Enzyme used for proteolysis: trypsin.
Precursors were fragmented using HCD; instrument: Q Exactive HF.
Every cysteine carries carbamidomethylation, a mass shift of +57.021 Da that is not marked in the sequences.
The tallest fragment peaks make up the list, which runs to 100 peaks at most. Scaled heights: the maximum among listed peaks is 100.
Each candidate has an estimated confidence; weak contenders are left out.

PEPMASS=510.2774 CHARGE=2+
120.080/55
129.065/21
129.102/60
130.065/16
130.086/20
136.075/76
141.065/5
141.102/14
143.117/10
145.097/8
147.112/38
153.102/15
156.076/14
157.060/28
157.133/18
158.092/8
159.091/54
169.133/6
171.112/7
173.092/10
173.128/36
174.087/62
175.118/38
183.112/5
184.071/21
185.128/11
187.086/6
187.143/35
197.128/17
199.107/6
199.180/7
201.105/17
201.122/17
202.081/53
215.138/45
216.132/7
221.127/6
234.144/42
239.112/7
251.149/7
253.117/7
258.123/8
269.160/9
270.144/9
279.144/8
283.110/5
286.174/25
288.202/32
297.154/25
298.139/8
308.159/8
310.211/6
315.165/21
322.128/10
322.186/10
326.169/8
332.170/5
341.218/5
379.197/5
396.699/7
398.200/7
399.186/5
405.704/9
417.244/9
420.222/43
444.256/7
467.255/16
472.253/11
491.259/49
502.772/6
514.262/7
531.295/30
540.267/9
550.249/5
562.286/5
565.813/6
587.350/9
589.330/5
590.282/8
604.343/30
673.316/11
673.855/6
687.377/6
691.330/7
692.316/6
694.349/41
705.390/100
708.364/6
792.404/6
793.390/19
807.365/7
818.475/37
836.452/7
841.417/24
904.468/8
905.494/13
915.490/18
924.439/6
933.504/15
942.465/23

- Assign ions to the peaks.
    147.11 y1
  234.14 y2
  420.22 y3
  491.26 y4
  604.34 y5
  705.39 y6
  818.48 y7
  202.08 b2
  315.17 b3
  129.10 y1-18
  130.09 y1-17
  216.13 y2-18
  687.38 y6-18
  444.26 y8-18^2
  184.07 b2-18
  297.15 b3-18
  298.14 b3-17
  398.20 b4-18
  399.19 b4-17
  174.09 a2
  286.17 internal-TLA
  472.25 internal-TLAW
  159.09 W immonium

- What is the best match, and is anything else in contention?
  NSITLAWSK
Est. probability: 99%

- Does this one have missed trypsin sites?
  No.